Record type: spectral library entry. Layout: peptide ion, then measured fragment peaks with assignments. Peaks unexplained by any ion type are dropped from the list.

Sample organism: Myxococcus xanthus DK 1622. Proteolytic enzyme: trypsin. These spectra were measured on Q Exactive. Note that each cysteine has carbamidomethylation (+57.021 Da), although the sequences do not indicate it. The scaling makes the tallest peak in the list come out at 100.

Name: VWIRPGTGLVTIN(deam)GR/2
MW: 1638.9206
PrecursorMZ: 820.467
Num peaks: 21
157.109 3 y1-H2O+
158.093 5 y1-NH3+
159.092 3 imm. W
175.119 13 y1+
187.144 16 internal TI-CO
201.123 6 internal VT
215.115 3 y2-NH3+
215.139 6 internal TI
229.118 6 internal IN(deam)
232.141 100 y2+
258.161 5 a2+
286.155 19 b2+
347.168 3 y3+
555.342 13 b4+
811.465 7 p-H2O++
811.960 8 p-NH3++
1079.643 3 b10+
1085.597 20 y11+
1180.688 3 b11+
1337.750 4 y13-NH3+
1408.796 38 b13+
How sure: 99%

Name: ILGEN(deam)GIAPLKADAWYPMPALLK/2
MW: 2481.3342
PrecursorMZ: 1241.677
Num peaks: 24
199.181 10 a2+
227.176 18 b2+
260.197 17 y2+
282.182 36 internal IAP
339.238 7 internal PLK
373.283 9 y3+
395.267 9 internal IAPL
397.191 7 internal PMPA
413.238 6 b4+
541.372 100 y5+
698.366 8 b7+
769.469 85 y7+
857.470 10 y15++
932.526 30 y8+
978.049 44 y18++
1035.570 22 y19++
1118.597 10 y9+
1128.596 10 y21++
1189.636 9 y10+
1375.719 19 y12+
1503.792 20 y13+
1713.943 80 y15+
1784.980 25 y16+
1941.966 10 b18+
How sure: 98%

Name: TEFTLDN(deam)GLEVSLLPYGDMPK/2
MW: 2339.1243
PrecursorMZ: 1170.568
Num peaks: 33
203.102 9 a2+
221.128 4 internal FT-CO
231.097 28 b2+
244.166 15 y2+
249.123 7 internal FT
330.167 4 internal TLD
360.158 5 b3-H2O+
375.206 9 y3+
378.166 10 b3+
433.171 12 internal PYGD
461.203 14 b4-H2O+
477.234 6 internal FTLD
479.214 10 b4+
547.256 11 y5+
564.214 12 internal PYGDM
574.294 6 b5-H2O+
710.318 4 y6+
789.357 4 y7-H2O+
807.371 100 y7+
861.363 4 b8-H2O+
920.454 21 y8+
974.448 4 b9-H2O+
992.456 4 b9+
1033.539 9 y9+
1120.569 32 y10+
1219.635 16 y11+
1348.683 18 y12+
1420.671 4 b13+
1461.770 5 y13+
1518.799 9 y14+
1633.828 8 y15+
1748.842 12 y16+
1861.930 5 y17+
How sure: 98%

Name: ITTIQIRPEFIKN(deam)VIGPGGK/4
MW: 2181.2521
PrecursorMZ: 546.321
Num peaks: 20
171.113 14 internal IG
175.108 9 internal TT-CO
185.092 10 internal TT-H2O
187.144 100 a2+
197.129 13 b2-H2O+
203.103 17 internal TT
204.134 9 y2+
215.140 32 b2+
261.158 12 y3+
298.174 13 b3-H2O+
358.209 32 y4+
415.231 54 y5+
528.314 35 y6+
627.384 40 y7+
656.715 9 y18+++
690.404 10 y19+++
742.409 62 y8+
813.470 10 y15++
870.503 21 y9+
934.045 14 y17++
How sure: 99%